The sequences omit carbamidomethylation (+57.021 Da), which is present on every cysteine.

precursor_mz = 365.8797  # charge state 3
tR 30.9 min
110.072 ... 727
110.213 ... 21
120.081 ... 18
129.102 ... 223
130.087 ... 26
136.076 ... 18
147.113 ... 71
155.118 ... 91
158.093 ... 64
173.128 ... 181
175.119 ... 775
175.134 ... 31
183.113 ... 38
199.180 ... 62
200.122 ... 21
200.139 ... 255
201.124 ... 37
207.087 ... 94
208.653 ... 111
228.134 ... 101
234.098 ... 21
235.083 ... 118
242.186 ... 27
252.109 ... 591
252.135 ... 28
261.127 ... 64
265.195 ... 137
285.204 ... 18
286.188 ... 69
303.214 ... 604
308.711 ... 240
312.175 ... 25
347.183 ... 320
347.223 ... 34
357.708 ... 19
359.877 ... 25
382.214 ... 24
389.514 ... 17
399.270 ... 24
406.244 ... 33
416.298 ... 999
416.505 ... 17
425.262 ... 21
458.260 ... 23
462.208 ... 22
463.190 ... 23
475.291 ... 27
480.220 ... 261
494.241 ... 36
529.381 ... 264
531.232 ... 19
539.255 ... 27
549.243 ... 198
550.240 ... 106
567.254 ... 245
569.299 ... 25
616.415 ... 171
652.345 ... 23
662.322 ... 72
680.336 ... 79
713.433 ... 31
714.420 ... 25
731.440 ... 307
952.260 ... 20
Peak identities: [(175.119, "y1"), (303.214, "y2"), (416.298, "y3"), (208.653, "y3^2"), (529.381, "y4"), (265.195, "y4^2"), (616.415, "y5"), (308.711, "y5^2"), (731.440, "y6"), (252.109, "b2"), (480.220, "b4"), (567.254, "b5"), (680.336, "b6"), (158.093, "y1-17"), (285.204, "y2-18"), (286.188, "y2-17"), (399.270, "y3-17"), (200.139, "y3-17^2"), (713.433, "y6-18"), (714.420, "y6-17"), (357.708, "y6-17^2"), (234.098, "b2-18"), (235.083, "b2-17"), (347.183, "b3-18"), (462.208, "b4-18"), (463.190, "b4-17"), (549.243, "b5-18"), (662.322, "b6-18"), (539.255, "a5"), (652.345, "a6"), (359.877, "parent-18^3"), (173.128, "internal SL-28"), (183.113, "internal SL-18"), (201.124, "internal SL"), (228.134, "internal NL"), (242.186, "internal IK"), (110.072, "immonium H")]
Candidate peptides:
- HNLN[+0.9840]SLIKR | secure
Bonds covered: 7 of 8
Protein match: HLA class II histocompatibility antigen, DQ alpha 1 chain (HLA-DQA1, P01909)
Protein positions: 93-101
Protein's organism: Homo sapiens

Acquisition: Taxon: Homo sapiens. Digestion: trypsin. Precursor fragmentation: HCD.